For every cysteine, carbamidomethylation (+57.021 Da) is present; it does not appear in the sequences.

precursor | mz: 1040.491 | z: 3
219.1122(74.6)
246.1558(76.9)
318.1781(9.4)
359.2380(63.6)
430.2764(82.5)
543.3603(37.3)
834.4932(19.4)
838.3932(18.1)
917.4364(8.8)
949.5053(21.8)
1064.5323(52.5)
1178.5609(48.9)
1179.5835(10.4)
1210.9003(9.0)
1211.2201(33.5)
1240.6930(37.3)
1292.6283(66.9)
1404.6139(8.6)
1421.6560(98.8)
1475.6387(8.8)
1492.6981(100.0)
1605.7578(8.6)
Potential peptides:
- AFVSTMDGVNLDTYLAENNDDYQLALAR [near certain, 99%]
Modifications: none; Molecular formula: C135H207N35O48S; Monoisotopic mass: 3118.4553 Da; Explained intensity: 84%; Backbone bonds with an ion: 13 of 27; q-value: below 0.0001; Protein: Uncharacterized protein (PP_5651, A0A140FWK1); Protein's organism: Pseudomonas putida; Order taken from the database: A1-F2, S4-Y14, D21-Q23, A27-R28
Peak identities: 219.1122 b2 | 246.1558 y2 | 318.1781 b3 | 359.2380 y3 | 430.2764 y4 | 543.3603 y5 | 949.5053 y8 | 1064.5323 y9 | 1178.5609 y10 | 1292.6283 y11 | 1404.6139 y12-17 | 1421.6560 y12 | 1492.6981 y13 | 1605.7578 y14

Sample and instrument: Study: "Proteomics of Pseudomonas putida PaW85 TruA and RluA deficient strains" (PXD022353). Taxonomy: Pseudomonas putida KT2440. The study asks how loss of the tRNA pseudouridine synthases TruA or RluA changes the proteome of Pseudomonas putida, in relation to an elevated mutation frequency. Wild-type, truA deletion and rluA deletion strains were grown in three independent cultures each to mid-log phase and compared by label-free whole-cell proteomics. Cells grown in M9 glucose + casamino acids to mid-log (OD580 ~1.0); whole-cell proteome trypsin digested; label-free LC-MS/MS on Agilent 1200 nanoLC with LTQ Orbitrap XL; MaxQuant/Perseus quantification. Conditions of this sample: strain: PaW85 (KT2440 isogenic); material: whole cells; genotype: wild type; medium: M9 glucose + casamino acids; time: mid-log phase. Proteins were digested with trypsin. Spectra were acquired on LTQ Orbitrap XL.